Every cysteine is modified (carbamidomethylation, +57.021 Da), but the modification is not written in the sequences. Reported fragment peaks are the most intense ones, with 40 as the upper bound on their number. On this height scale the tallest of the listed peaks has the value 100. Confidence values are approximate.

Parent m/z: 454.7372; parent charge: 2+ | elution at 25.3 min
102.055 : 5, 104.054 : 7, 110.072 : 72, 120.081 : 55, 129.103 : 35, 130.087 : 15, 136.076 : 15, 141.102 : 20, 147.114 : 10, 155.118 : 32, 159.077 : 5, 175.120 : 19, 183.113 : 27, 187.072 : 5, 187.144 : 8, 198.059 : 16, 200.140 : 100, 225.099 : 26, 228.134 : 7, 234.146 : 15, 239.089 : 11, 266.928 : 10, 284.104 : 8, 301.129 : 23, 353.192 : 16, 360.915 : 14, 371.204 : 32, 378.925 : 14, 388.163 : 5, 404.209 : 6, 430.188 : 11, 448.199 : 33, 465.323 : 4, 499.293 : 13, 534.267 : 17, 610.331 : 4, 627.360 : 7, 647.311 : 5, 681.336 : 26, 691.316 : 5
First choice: NIFYHSK, probability 99%
Theoretical neutral mass: 907.4552 Da
Bonds covered: 5 of 6
From protein: Arginine deiminase (arcA, A0AAE6IX00)
Measured neutral mass: 907.460 Da
Stretches of unproven order: N1-I2
Peak identities:
- a2, 200.140
- imm(H), 110.072
- imm(F), 120.081
- y1-H2O, 129.103
- int FYH, 448.199
- y3, 371.204
- int HS, 225.099
- y5, 681.336
- int YH, 301.129
- y4, 534.267
- y3-H2O, 353.192
- y2, 234.146
- y1-NH3, 130.087
- imm(Y), 136.076
- y1, 147.114
- b2, 228.134
- int YHS, 388.163

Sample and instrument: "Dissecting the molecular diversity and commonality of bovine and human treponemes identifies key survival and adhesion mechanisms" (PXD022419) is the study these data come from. Sample details: material: cell pellet. Digestion was done with trypsin. MS/MS acquired on Q Exactive.